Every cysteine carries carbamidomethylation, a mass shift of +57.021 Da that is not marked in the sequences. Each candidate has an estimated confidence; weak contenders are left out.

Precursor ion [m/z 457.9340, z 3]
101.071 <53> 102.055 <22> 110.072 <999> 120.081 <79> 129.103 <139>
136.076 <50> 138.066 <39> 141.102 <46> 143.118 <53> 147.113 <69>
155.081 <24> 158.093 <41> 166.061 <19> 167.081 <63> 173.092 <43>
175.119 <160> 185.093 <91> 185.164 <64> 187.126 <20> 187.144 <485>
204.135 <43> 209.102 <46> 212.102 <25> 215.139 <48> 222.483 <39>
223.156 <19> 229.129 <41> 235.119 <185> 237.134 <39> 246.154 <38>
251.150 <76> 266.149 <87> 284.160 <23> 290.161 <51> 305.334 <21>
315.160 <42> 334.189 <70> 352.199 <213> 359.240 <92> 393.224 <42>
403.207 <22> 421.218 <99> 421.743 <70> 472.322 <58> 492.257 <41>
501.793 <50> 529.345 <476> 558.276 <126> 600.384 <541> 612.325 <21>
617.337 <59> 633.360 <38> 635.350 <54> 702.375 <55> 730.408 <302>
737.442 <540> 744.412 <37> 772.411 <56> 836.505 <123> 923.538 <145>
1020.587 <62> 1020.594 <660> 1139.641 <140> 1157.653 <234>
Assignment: TLHPSVHAGILAR [near certain, 99%]
Error: +1.4 ppm; Share of listed intensity explained: 78%; Source protein: MGS-like domain-containing protein (BJF96_g4752, A0A2J8CVR0); Protein positions: 67-79; Neutral mass: 1370.780 Da
Matched peaks:
m/z 110.072: imm. H
m/z 1020.594: y10
m/z 600.384: y6
m/z 737.442: y7
m/z 187.144: a2
m/z 529.345: y5
m/z 1157.653: y11
m/z 352.199: b3
m/z 235.119: internal HP
m/z 175.119: y1
m/z 923.538: y9
m/z 1139.641: y11-H2O
m/z 836.505: y8
m/z 421.218: internal HPSV
m/z 359.240: y3
m/z 185.093: internal PS
m/z 266.149: internal PSV-H2O
m/z 251.150: internal LH
m/z 334.189: b3-H2O
m/z 167.081: internal PS-H2O
m/z 617.337: b6-H2O
m/z 472.322: y4
m/z 772.411: b7
m/z 635.350: b6
m/z 501.793: y10-H2O²⁺
m/z 215.139: b2
m/z 209.102: internal HA
m/z 229.129: y2-NH3
m/z 492.257: internal PSVHA
m/z 158.093: y1-NH3
m/z 237.134: internal VH
m/z 246.154: y2
m/z 744.412: a7
m/z 284.160: internal PSV
m/z 223.156: internal LH-CO

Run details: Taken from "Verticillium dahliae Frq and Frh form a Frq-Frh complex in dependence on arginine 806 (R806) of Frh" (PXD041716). Sample: Verticillium dahliae JR2. Mycelia grown 2 days in simulated xylem medium in light; GFP-trap pull-down; chloroform-methanol extraction; trypsin digestion with RapiGest; StageTip cleanup; LC-MS/MS on Q Exactive HF (HCD); MaxQuant/Perseus label-free analysis. Recorded for this sample: strain: JR2; material: mycelium; medium: simulated xylem medium; time: 2 days; extract: GFP pull-down eluate. Digestion protease: trypsin. Instrument of acquisition: Q Exactive HF. Peaks come from MaxQuant's processed lists, in which most multiply charged fragments are given as 1+.